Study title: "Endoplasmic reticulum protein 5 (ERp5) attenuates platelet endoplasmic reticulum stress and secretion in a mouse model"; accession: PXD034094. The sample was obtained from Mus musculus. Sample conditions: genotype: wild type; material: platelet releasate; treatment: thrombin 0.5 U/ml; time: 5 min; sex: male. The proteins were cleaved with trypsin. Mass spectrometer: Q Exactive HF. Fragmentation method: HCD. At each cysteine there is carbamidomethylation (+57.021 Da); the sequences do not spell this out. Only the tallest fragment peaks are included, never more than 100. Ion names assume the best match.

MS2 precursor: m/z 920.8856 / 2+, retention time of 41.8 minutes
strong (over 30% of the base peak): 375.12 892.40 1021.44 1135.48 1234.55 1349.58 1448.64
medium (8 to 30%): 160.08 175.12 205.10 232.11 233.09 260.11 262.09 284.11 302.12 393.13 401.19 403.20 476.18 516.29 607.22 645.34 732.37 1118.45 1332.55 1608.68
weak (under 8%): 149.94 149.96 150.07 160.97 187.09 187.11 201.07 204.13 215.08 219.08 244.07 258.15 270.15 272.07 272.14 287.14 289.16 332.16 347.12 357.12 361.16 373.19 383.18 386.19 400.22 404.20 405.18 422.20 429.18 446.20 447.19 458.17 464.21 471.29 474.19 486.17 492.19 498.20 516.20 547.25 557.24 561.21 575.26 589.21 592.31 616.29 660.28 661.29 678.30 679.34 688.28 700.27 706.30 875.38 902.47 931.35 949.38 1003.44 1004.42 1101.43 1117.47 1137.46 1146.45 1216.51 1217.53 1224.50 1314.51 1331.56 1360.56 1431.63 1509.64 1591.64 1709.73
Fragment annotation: 175.12 -> y1 +R; 289.16 -> y2 +N; 403.20 -> y3 +N; 516.29 -> y4 +L; 645.34 -> y5 +E; 732.37 -> y6 +S; 892.40 -> y7 +C; 1021.44 -> y8 +E; 1135.48 -> y9 +N; 1234.55 -> y10 +V; 1349.58 -> y11 +D; 1448.64 -> y12 +V; 1608.68 -> y13 +C; 1709.73 -> y14 +T; 233.09 -> b2 +MT; 393.13 -> b3 +C; 492.19 -> b4 +V; 607.22 -> b5 +D; 949.38 -> b8 +VNE; 272.14 -> y2-NH3; 1003.44 -> y8-H2O; 1117.47 -> y9-H2O; 1118.45 -> y9-NH3; 1217.53 -> y10-NH3; 1331.56 -> y11-H2O; 1332.55 -> y11-NH3; 1431.63 -> y12-NH3; 1591.64 -> y13-NH3; 215.08 -> b2-H2O; 589.21 -> b5-H2O; 688.28 -> b6-H2O; 205.10 -> a2; 232.11 -> internal CV-CO; 244.07 -> internal TC-H2O; 260.11 -> internal CV; 262.09 -> internal TC; 361.16 -> internal TCV; 476.18 -> internal TCVD
Shortlist:
* MTCVDVNECSELNNR [very high, 99%]
Mods: only the fixed ones
Chemical formula: C70H117N23O29S3
Theoretical neutral mass: 1839.7550 Da
Precursor mass error: +0.9 ppm
Intensity explained: 72%
Bonds covered: 14 of 14
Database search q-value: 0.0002
From protein: Latent-transforming growth factor beta-binding protein 1 (Ltbp1, Q8CG19)
Residues: 1649-1663
Residues whose order the peaks leave open: none